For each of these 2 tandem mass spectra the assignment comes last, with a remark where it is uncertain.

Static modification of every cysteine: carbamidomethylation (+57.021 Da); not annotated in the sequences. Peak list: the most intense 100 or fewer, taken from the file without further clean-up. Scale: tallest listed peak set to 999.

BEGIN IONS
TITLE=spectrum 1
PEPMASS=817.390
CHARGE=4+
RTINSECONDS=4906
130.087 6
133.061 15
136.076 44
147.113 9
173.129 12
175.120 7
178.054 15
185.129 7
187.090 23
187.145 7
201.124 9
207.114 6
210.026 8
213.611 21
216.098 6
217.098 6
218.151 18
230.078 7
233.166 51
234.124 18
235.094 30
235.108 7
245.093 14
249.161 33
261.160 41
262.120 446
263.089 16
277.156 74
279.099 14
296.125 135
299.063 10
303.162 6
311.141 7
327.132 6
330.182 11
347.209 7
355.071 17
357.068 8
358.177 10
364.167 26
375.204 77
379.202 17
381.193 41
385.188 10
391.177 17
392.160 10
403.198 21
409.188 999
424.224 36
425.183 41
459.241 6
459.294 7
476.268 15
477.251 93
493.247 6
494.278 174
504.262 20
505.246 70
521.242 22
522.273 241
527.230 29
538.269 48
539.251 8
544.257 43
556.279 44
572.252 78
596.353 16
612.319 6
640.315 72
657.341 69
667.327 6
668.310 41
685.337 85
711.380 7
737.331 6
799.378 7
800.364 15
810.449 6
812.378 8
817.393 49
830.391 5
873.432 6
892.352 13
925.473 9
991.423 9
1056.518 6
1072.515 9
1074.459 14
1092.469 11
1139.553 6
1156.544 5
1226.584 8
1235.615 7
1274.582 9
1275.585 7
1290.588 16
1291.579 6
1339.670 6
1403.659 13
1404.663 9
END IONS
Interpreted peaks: 147.113 = y1 +K; 218.151 = y2 +A; 459.294 = y4 +QI; 596.353 = y5 +H; 711.380 = y6 +D; 810.449 = y7 +V; 925.473 = y8 +D; 1072.515 = y9 +M[Oxidation]; 358.177 = y9+++; 1290.588 = y11 +SM; 1403.659 = y12 +L; 873.432 = y16++; 263.089 = b2 +MM; 892.352 = b8; 991.423 = b9 +V; 1092.469 = b10 +T; 130.087 = y1-NH3; 201.124 = y2-NH3; 1139.553 = y10-CH4SO; 1226.584 = y11-CH4SO; 1339.670 = y12-CH4SO; 1074.459 = b10-H2O; 1274.582 = b12-H2O; 235.094 = a2; 1275.585 = b12-H2O M+1; 1404.663 = y12 M+1
Possible peptides: {"MMVDKDGDVTVTNDGATILSMM[Oxidation]DVDHQIAK": 0.50, "MMVDKDGDVTVTNDGATILSM[Oxidation]MDVDHQIAK": 0.40}
Protein: T-complex protein 1 subunit epsilon (CCT5, P48643)
Protein's organism: Homo sapiens

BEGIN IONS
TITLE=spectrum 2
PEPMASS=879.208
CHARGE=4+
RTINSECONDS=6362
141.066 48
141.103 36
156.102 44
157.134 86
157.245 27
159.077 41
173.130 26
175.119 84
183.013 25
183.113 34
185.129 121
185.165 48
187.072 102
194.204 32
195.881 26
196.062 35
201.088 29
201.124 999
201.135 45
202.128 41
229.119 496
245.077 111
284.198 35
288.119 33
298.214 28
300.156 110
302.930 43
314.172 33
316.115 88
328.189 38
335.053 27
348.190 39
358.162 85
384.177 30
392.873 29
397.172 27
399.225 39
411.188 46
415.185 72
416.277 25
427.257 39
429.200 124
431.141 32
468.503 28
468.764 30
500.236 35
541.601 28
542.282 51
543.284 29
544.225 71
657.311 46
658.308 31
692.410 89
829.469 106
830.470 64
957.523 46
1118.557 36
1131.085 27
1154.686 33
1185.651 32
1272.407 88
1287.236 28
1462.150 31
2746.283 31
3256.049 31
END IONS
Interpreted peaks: 175.119 = y1 +R; 692.410 = y6; 829.469 = y7 +H; 957.523 = y8 +Q; 1185.651 = y10 +DL; 229.119 = b2 +DL; 300.156 = b3 +A; 415.185 = b4 +D; 544.225 = b5 +E; 657.311 = b6 +L; 397.172 = b4-H2O; 201.124 = a2; 157.134 = internal LA-CO; 159.077 = internal AD-CO; 185.129 = internal LA; 187.072 = internal AD; 245.077 = internal DE; 284.198 = internal ALV; 298.214 = internal LAL; 314.172 = internal ELA; 316.115 = internal ADE; 328.189 = internal LVD; 348.190 = internal SLF; 358.162 = internal DEL; 399.225 = internal ALVD; 427.257 = internal ELAL; 429.200 = internal LADE; 202.128 = a2 M+1; 658.308 = b6 M+1; 830.470 = y7 M+1
Possible peptides: {"DLADELALVDVIEDKLKGEMMDLQHGSLFLR": 0.90}
Calculated mass: 3512.7895 Da
Bonds covered: 10 of 30
Protein: L-lactate dehydrogenase A chain (LDHA, P00338)
Protein's organism: Homo sapiens

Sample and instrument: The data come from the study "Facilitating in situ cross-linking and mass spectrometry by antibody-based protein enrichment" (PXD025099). Origin (species): Homo sapiens. The digestion used trypsin. For these measurements the instrument was Q Exactive HF and fragmentation was done by HCD.